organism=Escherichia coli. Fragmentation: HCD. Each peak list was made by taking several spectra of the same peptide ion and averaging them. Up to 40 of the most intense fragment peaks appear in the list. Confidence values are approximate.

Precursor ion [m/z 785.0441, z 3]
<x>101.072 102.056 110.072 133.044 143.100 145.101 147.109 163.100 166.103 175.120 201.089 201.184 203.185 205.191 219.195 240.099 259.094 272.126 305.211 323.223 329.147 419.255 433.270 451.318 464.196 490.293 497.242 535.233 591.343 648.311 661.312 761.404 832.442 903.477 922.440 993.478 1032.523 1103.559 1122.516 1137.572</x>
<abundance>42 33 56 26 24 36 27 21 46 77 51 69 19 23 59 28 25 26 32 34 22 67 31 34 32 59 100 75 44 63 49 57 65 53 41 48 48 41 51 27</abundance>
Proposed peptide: (+304.21)-NATGC(+57.02)NAEQAEAALIAC(+57.02)ER 99%
Mods: an iTRAQ 8-plex tag on the N-terminus, carbamidomethylation on C5 and carbamidomethylation on C17; Backbone bonds with an ion: 15 of 18
Annotation: Imm-Q = 101.072, Imm-E = 102.056, Imm-C(cam) = 133.044, y1 = 175.120, int. AE = 201.089, int. AEA = 272.126, intact tag = 305.211, int. AEQ = 329.147, b1 = 419.255, y3 = 464.196, b2 = 490.293, y4 = 535.233, b3 = 591.343, y5 = 648.311, y6 = 761.404, y7 = 832.442, y8 = 903.477, b6 = 922.440, b7 = 993.478, y9 = 1032.523, y10 = 1103.559, b8 = 1122.516